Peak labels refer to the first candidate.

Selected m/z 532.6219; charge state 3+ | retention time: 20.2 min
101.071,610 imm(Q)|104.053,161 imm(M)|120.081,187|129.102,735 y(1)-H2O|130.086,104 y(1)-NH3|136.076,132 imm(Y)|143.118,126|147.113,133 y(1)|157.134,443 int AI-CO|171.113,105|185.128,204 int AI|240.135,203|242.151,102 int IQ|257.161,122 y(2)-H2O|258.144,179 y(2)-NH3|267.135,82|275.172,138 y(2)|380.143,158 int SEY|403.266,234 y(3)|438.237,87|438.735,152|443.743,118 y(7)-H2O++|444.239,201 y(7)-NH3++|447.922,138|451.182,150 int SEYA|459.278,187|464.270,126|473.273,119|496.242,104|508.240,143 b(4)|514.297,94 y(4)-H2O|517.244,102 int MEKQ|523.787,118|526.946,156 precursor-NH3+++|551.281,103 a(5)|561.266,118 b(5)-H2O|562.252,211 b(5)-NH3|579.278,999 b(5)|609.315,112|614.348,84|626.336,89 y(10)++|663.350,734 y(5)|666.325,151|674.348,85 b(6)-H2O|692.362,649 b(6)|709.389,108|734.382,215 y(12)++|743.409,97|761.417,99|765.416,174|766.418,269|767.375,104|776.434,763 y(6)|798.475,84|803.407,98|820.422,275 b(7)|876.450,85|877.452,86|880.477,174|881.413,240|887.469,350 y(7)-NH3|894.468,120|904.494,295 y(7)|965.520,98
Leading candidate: KSEYAIQLMEKQK
How sure: 0.99
PTMs: none
Monoisotopic mass: 1594.8389 Da
Bonds covered: 10 of 12
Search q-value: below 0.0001
Source protein: Small ribosomal subunit protein uS4 (rpsD, F0RF17)
Location: 45-57
Protein's organism: Cellulophaga lytica

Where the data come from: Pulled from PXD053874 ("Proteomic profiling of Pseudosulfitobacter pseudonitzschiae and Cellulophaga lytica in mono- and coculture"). Species in the dataset: Cellulophaga lytica and Pseudosulfitobacter pseudonitzschiae. Sample conditions: material: cells from agar colonies; medium: RMAR agar (1.2% agar). The proteins had been digested by trypsin. For these measurements the instrument was Orbitrap Exploris 480 and fragmentation was done by HCD.